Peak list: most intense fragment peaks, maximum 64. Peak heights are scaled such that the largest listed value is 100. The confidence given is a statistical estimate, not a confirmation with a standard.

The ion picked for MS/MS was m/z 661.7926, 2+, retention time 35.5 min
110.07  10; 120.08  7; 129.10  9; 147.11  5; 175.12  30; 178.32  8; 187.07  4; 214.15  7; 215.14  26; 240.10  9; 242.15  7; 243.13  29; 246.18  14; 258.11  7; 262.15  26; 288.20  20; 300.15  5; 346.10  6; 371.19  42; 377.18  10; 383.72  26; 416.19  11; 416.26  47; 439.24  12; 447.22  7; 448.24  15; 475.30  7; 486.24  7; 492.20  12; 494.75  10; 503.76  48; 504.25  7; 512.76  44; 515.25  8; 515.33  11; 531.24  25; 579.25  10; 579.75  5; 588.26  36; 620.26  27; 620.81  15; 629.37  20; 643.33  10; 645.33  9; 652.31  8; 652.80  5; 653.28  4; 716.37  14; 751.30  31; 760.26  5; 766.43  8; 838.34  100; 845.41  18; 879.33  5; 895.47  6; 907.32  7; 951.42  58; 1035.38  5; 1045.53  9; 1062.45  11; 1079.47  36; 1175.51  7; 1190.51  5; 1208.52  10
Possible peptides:
* FC(+47.98)EEHNVQLR [90%]
Mods: trioxidation on C2; Monoisotopic mass: 1321.5721 Da; Backbone bonds with an ion: 9 of 9; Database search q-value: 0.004; Measured neutral mass: 1321.571 Da; Residues whose order the peaks leave open: none
Marked peaks:
110.07  10 = imm H; 120.08  7 = imm F; 129.10  9 = unassigned; 147.11  5 = unassigned; 175.12  30 = y1; 178.32  8 = unassigned; 187.07  4 = unassigned; 214.15  7 = unassigned; 215.14  26 = unassigned; 240.10  9 = unassigned; 242.15  7 = unassigned; 243.13  29 = unassigned; 246.18  14 = unassigned; 258.11  7 = unassigned; 262.15  26 = unassigned; 288.20  20 = y2; 300.15  5 = unassigned; 346.10  6 = unassigned; 371.19  42 = unassigned; 377.18  10 = unassigned; 383.72  26 = y6^2+; 416.19  11 = unassigned; 416.26  47 = y3; 439.24  12 = y7-H2O^2+; 447.22  7 = unassigned; 448.24  15 = y7^2+; 475.30  7 = unassigned; 486.24  7 = unassigned; 492.20  12 = unassigned; 494.75  10 = unassigned; 503.76  48 = y8-H2O^2+; 504.25  7 = y8-NH3^2+; 512.76  44 = y8^2+; 515.25  8 = unassigned; 515.33  11 = y4; 531.24  25 = unassigned; 579.25  10 = y9-H2O^2+; 579.75  5 = y9-NH3^2+; 588.26  36 = y9^2+; 620.26  27 = unassigned; 620.81  15 = unassigned; 629.37  20 = y5; 643.33  10 = unassigned; 645.33  9 = unassigned; 652.31  8 = unassigned; 652.80  5 = unassigned; 653.28  4 = precursor-NH3^2+; 716.37  14 = unassigned; 751.30  31 = unassigned; 760.26  5 = unassigned; 766.43  8 = y6; 838.34  100 = unassigned; 845.41  18 = unassigned; 879.33  5 = a7; 895.47  6 = y7; 907.32  7 = b7; 951.42  58 = unassigned; 1035.38  5 = b8; 1045.53  9 = unassigned; 1062.45  11 = unassigned; 1079.47  36 = unassigned; 1175.51  7 = y9; 1190.51  5 = unassigned; 1208.52  10 = unassigned

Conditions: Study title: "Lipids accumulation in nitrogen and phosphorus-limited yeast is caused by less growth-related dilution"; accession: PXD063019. Species in the dataset: Yarrowia lipolytica and Rhodotorula toruloides. Conditions of this sample: strain: IFO0880; material: cells; method: label-free data-dependent acquisition, Orbitrap Fusion Lumos. The enzyme used for digestion was trypsin. For these spectra the fragmentation method was HCD.